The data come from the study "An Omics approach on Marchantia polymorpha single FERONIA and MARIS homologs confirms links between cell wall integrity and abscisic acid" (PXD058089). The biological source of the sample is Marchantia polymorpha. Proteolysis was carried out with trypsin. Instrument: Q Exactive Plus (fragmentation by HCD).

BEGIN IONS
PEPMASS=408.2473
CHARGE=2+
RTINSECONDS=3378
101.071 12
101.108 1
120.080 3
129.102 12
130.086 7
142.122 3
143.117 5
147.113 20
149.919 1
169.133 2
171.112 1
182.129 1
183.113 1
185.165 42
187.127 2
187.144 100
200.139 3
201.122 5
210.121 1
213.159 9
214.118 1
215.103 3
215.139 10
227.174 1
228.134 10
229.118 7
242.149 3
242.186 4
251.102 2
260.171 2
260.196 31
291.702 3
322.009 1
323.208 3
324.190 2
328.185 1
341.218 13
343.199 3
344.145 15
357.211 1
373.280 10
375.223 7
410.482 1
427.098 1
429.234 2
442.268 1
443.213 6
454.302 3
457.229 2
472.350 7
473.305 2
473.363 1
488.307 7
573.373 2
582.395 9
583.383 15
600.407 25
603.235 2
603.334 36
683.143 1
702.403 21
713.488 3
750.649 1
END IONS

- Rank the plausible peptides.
  IVDIDLK
Probability: 99%

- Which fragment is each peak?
    185.165 a2
  603.334 y5
  260.196 y2
  702.403 y6
  147.113 y1
  344.145 internal DID
  129.102 y1-H2O
  213.159 b2
  375.223 y3
  130.086 y1-NH3
  488.307 y4
  443.213 internal VDID
  242.186 y2-H2O
  457.229 internal DIDL
  328.185 b3
  357.211 y3-H2O
  101.108 K immonium

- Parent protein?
  RRM domain-containing protein (AXG93_3617s1210, A0A176WF06), residues 33 to 39.

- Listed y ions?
  y1, y2, y3, y4, y5 and y6.

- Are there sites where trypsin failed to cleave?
  No.

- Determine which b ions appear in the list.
  b2 and b3.